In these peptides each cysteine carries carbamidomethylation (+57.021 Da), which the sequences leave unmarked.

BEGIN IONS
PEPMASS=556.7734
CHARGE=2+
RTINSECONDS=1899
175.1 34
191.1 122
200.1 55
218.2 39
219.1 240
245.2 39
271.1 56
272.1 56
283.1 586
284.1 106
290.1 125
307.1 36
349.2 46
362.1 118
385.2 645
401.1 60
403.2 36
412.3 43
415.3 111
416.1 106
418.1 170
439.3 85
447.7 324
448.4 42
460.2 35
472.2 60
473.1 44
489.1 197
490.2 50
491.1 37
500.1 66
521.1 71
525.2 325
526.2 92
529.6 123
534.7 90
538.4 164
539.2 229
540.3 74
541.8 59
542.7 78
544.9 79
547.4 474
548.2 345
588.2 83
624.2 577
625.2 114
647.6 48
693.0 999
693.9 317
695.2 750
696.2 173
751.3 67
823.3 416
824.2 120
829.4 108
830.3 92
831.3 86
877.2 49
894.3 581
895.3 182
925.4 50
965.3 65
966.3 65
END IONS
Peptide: FAAQAVM(+31.99)GSAK [90%]
Modified residues: dioxidation on M7
Chemical formula: C47H77N13O16S
Theoretical neutral mass: 1111.5332 Da
Share of listed intensity explained: 51%
Backbone bonds with an ion: 8 of 10
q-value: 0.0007
Protein match: Pyrroline-5-carboxylate reductase (proC, P0A9L8)
Protein positions: 203-213
Organism: Escherichia coli
Observed mass: 1111.532 Da
Residues the ladder does not order: G8-A10
Fragment matches: y7 at 695.2, y9 at 894.3, y6 at 624.2, p-H2O++ at 547.4, y8 at 823.3, y5 at 525.2, y9++ at 447.7, b2 at 219.1, b5 at 489.1, y7 isotope at 696.2, b4 at 418.1, b3 at 290.1, a2 at 191.1, y8 isotope at 824.2, y4 at 362.1, y6 isotope at 625.2, y5 isotope at 526.2, b6 at 588.2, b7 at 751.3, y10 at 965.3, b10 at 966.3, b4-NH3 at 401.1, b5-NH3 at 472.2, b3-H2O at 272.1, y2-H2O at 200.1, b5 isotope at 490.2, y8++ at 412.3

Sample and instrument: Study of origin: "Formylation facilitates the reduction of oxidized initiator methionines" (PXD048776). The sample analysed here came from Escherichia coli. Sample details: method: C18 nanoLC, Orbitrap Fusion Lumos, positive mode, DDA CID. The digestion used trypsin. Fragmentation: CID. Fragment masses are of low resolution, good to about 0.5 m/z.